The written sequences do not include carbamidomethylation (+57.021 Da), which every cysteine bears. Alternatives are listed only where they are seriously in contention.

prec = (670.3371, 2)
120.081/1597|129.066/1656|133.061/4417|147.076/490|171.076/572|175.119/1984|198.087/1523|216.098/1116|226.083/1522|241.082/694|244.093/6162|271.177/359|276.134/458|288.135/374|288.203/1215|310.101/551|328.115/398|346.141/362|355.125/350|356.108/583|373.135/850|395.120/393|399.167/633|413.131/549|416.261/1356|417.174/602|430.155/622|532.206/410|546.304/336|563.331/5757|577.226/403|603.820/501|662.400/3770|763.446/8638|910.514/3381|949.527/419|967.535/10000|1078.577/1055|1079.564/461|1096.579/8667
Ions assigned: 175.119: y1+ | 288.203: y2+ | 416.261: y3+ | 563.331: y4+ | 662.400: y5+ | 763.446: y6+ | 910.514: y7+ | 967.535: y8+ | 1096.579: y9+ | 244.093: b2+ | 373.135: b3+ | 430.155: b4+ | 577.226: b5+ | 271.177: y2-NH3+ | 546.304: y4-NH3+ | 949.527: y8-H2O+ | 1078.577: y9-H2O+ | 603.820: y10-H2O++ | 226.083: b2-H2O+ | 355.125: b3-H2O+ | 356.108: b3-NH3+ | 413.131: b4-NH3+ | 216.098: a2+ | 276.134: int(FQ) | 120.081: imm(F)
Ranking:
1) N(deam)QEGFTVFQIR, probability 50%
2) NQ(deam)EGFTVFQIR, probability 50%
Localization is not certain.
Taxon: Homo sapiens
Neutral mass: 1338.660 Da

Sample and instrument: The specimen is from Homo sapiens. Proteins were cut into peptides with trypsin. Fragmented using HCD.